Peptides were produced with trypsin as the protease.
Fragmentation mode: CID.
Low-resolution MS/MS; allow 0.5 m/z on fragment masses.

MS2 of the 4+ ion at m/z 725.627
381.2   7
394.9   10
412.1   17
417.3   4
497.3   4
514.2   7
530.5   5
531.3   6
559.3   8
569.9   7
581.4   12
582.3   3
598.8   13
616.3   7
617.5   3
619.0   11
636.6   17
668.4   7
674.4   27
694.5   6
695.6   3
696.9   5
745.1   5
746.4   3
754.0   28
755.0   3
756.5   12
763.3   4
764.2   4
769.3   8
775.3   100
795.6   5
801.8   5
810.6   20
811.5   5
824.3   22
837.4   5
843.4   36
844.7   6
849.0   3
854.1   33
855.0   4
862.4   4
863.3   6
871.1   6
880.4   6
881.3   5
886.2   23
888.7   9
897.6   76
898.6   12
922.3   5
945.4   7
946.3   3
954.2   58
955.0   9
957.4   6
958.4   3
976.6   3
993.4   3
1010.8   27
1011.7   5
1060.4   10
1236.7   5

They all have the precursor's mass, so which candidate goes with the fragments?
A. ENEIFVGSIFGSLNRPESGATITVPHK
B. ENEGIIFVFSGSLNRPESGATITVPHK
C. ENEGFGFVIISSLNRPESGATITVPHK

Answer: C

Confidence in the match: firm, 99%
Assignments:
mz,ion
381.2,y3+
581.4,y5+
694.5,y6+
795.6,y7+
1236.7,y12+
619.0,y12++
696.9,y13++
754.0,y14++
810.6,y15++
854.1,y16++
897.6,y17++
598.8,y17+++
954.2,y18++
636.6,y18+++
674.4,y19+++
1060.4,y20++
756.5,y21+++
775.3,y22+++
843.4,y24+++
886.2,y25+++
880.4,b8+
993.4,b9+
888.7,y17-H2O++
412.1,b4-H2O+
559.3,b5-H2O+
616.3,b6-H2O+
763.3,b7-H2O+
862.4,b8-H2O+
1010.8,y19++ or y10+
582.3,y5+ isotope
695.6,y6+ isotope